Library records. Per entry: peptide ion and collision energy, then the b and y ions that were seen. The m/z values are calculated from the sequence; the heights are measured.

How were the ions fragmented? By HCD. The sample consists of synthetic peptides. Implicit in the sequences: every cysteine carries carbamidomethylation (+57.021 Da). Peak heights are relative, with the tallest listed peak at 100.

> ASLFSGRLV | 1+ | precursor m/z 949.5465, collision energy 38
159.076 21 b2
231.170 23 y2
272.160 72 b3
387.271 16 y3
419.229 23 b4
444.293 21 y4
506.261 12 b5
531.325 23 y5
563.282 2 b6
678.393 14 y6
719.383 100 b7
791.477 9 y7
832.468 30 b8
878.509 5 y8

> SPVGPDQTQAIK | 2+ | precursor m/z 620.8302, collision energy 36
147.113 22 y1
185.092 79 b2
260.197 8 y2
284.160 20 b3
331.234 9 y3
341.182 15 b4
450.743 15 y8++
459.293 11 y4
479.254 6 y9++
560.340 15 y5
577.314 7 y11++
688.399 14 y6
782.368 2 b8
803.426 13 y7
900.479 38 y8
910.427 4 b9
957.500 100 y9
981.464 3 b10
1056.568 28 y10
1153.621 1 y11

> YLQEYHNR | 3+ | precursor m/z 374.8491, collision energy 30
175.119 30 y1
213.614 44 y3++
277.155 3 b2
289.162 64 y2
295.146 28 y4++
359.667 3 y5++
423.696 15 y6++
426.221 72 y3
480.238 18 y7++
589.284 89 y4
718.327 100 y5
846.385 20 y6

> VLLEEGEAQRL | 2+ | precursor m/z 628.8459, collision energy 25
213.160 86 b2
288.203 11 y2
326.244 24 b3
401.706 2 y7++
416.262 9 y3
455.286 15 b4
466.228 4 y8++
487.299 19 y4
522.770 51 y9++
563.299 15 b10++
579.312 12 y10++
584.329 11 b5
616.341 10 y5
641.350 3 b6
673.363 65 y6
770.393 5 b7
802.405 76 y7
841.430 3 b8
931.448 86 y8
969.489 3 b9
1044.532 100 y9
1157.616 8 y10

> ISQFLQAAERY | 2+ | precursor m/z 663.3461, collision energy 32
182.081 4 y1
329.182 8 b3
338.182 14 y2
425.725 3 y7++
467.225 11 y3
476.250 6 b4
538.262 31 y4
572.809 12 b10++
589.334 3 b5
609.299 74 y5
737.358 100 y6
850.442 67 y7
997.510 33 y8

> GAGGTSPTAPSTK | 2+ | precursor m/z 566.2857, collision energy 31
129.066 12 b2
147.113 4 y1
186.087 6 b3
243.109 6 b4
248.160 3 y2
335.193 3 y3
344.156 7 b5
351.195 16 y7++
394.711 7 y8++
431.188 5 b6
432.245 57 y4
502.256 1 y11++
503.282 10 y5
604.330 7 y6
700.326 2 b9
701.383 100 y7
788.415 47 y8
889.463 14 y9
946.484 7 y10
1003.505 16 y11

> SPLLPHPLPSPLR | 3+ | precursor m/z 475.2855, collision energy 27
175.119 4 y1
185.092 20 b2
285.174 12 y5++
298.176 16 b3
323.190 4 b6++
371.716 4 b7++
385.256 9 y3
390.242 9 y7++
411.260 7 b4
428.258 11 b8++
458.772 20 y8++
472.288 2 y4
507.298 48 y9++
508.313 6 b5
563.840 19 y10++
569.341 100 y5
620.382 41 y11++
645.372 12 b6
668.909 9 y12++
682.425 4 y6
779.477 61 y7
916.536 3 y8
1013.589 5 y9

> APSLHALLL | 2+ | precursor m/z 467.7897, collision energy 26
132.102 56 y1
169.097 11 b2
245.186 44 y2
253.640 2 b5++
256.129 1 b3
289.158 6 b6++
345.700 26 b7++
358.270 1 y3
402.242 22 b8++
429.307 2 y4
432.271 58 y8++
506.272 13 b5
566.366 4 y5
577.309 19 b6
679.450 2 y6
690.393 100 b7
766.482 23 y7
803.477 60 b8
863.535 9 y8

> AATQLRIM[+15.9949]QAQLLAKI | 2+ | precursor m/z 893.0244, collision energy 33
143.081 6 b2
244.129 6 b3
260.197 100 y2
331.234 53 y3
372.188 7 b4
444.318 20 y4
451.250 3 b8++
485.272 6 b5
515.279 35 b9++
550.798 42 b10++
557.402 9 y5
614.827 80 b11++
641.373 17 b6
671.369 57 b12++
727.911 6 b13++
754.457 18 b7
763.430 6 b14++
901.492 16 b8
1029.551 11 b9
1100.588 35 b10
1228.647 37 b11
1341.731 30 b12
1454.815 27 b13
1525.852 27 b14

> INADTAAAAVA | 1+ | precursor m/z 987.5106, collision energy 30
228.134 48 b2
299.171 42 b3
414.198 46 b4
515.246 38 b5
586.283 79 b6
657.320 89 b7
728.357 100 b8
799.394 88 b9
898.463 18 b10

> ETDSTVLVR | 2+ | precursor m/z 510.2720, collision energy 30
175.119 34 y1
231.098 38 b2
274.187 37 y2
294.197 3 y5++
387.271 100 y3
486.340 84 y4
587.388 62 y5
674.420 49 y6
789.446 73 y7
890.494 10 y8

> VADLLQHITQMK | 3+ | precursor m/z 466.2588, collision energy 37
147.113 45 y1
171.113 37 b2
278.153 57 y2
286.140 17 b3
379.205 57 y6++
406.212 15 y3
443.234 3 y7++
499.776 8 y8++
507.260 100 y4
556.318 5 y9++
613.832 4 y10++
620.344 48 y5
640.366 1 b6
649.350 4 y11++
757.403 63 y6
777.425 2 b7
885.461 20 y7
998.545 11 y8
1111.629 2 y9